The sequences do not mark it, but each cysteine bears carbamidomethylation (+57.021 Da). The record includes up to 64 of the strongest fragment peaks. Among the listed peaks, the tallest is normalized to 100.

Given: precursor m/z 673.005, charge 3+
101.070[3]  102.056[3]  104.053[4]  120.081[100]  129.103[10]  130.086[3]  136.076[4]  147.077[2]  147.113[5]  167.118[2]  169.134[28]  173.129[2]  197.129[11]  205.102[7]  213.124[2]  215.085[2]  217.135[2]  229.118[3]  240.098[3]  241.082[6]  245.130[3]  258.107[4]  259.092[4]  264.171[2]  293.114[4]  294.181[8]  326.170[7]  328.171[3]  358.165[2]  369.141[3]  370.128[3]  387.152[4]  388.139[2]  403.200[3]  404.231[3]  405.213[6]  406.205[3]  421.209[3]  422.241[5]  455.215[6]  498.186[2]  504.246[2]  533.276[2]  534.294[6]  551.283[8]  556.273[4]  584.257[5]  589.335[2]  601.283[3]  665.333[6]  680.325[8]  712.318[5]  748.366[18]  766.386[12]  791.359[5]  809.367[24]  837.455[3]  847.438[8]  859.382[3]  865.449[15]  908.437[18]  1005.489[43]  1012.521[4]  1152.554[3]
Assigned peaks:
- 147.113: y(1) +K
- 294.181: y(2) +F
- 422.241: y(3) +Q
- 551.283: y(4) +E
- 680.325: y(5) +E
- 809.367: y(6) +E
- 908.437: y(7) +V
- 1005.489: y(8) +P
- 1152.554: y(9) +F
- 421.209: b(3) +KYE
- 534.294: b(4) +L
- 665.333: b(5) +M
- 766.386: b(6) +T
- 865.449: b(7) +V
- 1012.521: b(8) +F
- 129.103: y(1)-H2O
- 130.086: y(1)-NH3
- 404.231: y(3)-H2O
- 405.213: y(3)-NH3
- 533.276: y(4)-H2O
- 791.359: y(6)-H2O
- 403.200: b(3)-H2O
- 748.366: b(6)-H2O
- 847.438: b(7)-H2O
- 264.171: a(2)
- 837.455: a(7)
- 169.134: internal PV-CO
- 197.129: internal PV
- 229.118: internal VE
- 240.098: internal EQ-H2O
- 241.082: internal EE-H2O
- 245.130: internal LM
- 258.107: internal EQ
- 259.092: internal EE
- 293.114: internal YE
- 326.170: internal PVE
- 369.141: internal EEQ-H2O
- 387.152: internal EEQ
- 455.215: internal PVEE
- 584.257: internal PVEEE
- 712.318: internal PVEEEQ
- 101.070: immonium Q
- 102.056: immonium E
- 104.053: immonium M
- 120.081: immonium F
- 136.076: immonium Y
Peptide call: KYELMTVFPVEEEQFK
ID confidence: very strong
Theoretical neutral mass: 2015.9914 Da | Source protein: Small ribosomal subunit protein bS6 (rpsF, A0A0B7GR23) | Order not fixed by the main ion series: K1-E3

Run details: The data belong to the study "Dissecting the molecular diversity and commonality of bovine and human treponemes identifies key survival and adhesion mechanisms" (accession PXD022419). The sample: material: cell pellet. For digestion, trypsin was used. What were the spectra measured on? Q Exactive.